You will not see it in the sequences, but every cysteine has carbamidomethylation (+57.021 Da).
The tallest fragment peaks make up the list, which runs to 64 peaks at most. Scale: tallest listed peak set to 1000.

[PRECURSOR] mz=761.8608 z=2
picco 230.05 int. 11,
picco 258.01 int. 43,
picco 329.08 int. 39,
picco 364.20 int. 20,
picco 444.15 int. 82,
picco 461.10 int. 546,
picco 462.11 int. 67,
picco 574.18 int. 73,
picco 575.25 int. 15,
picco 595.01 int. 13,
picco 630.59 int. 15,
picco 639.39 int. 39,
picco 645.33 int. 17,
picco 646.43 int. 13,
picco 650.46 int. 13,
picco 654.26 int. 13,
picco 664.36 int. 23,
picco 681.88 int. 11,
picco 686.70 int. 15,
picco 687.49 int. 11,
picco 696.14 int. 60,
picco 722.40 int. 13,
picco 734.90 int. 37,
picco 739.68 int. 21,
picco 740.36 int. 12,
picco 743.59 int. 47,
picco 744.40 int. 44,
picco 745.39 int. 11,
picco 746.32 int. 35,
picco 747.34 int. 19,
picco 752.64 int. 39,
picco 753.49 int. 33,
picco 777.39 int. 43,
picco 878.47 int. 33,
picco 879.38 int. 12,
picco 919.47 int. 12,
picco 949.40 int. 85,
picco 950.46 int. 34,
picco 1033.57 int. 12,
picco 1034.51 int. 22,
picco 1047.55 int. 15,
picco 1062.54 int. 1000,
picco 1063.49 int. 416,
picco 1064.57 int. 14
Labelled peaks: y4 (461.10), y5 +I (574.18), y7 +TA (746.32), b5 (664.36), b6 +L (777.39), b7 +T (878.47), b8 +A (949.40), b9 +I (1062.54), y4-NH3 (444.15), a9 (1034.51), y4 iso1 (462.11), y5 iso1 (575.25), y7 iso1 (747.34), b7 iso1 (879.38), b8 iso1 (950.46), b9 iso1 (1063.49)
Proposed peptides:
1) MRNFDLTAIPCAN - secure
Modified residues: only the fixed ones | Chemical formula: C64H103N19O20S2 | Calculated monoisotopic mass: 1521.7068 Da | Precursor error: +0.1 ppm | Explained intensity: 80% | Bond coverage: 5 of 12 | Protein: Acetyl-CoA carboxylase 1 (Acaca, Q5SWU9) | Specificity: one end was not made by the enzyme | Residues the ladder does not order: M1-D5, P10-N13

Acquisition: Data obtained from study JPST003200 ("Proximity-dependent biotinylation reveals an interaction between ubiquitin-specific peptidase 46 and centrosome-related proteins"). Taxonomy: Mus musculus. Experimental condition: strain: Neuro2a; material: cells; treatment: biotin; extract: streptavidin pull-down, SDS-PAGE gel slice, in-gel trypsin digest; method: nanoLC C18, LTQ-Orbitrap Velos Pro, data-dependent CID. Protease: trypsin. MS2 resolution: low (0.5 m/z tolerance).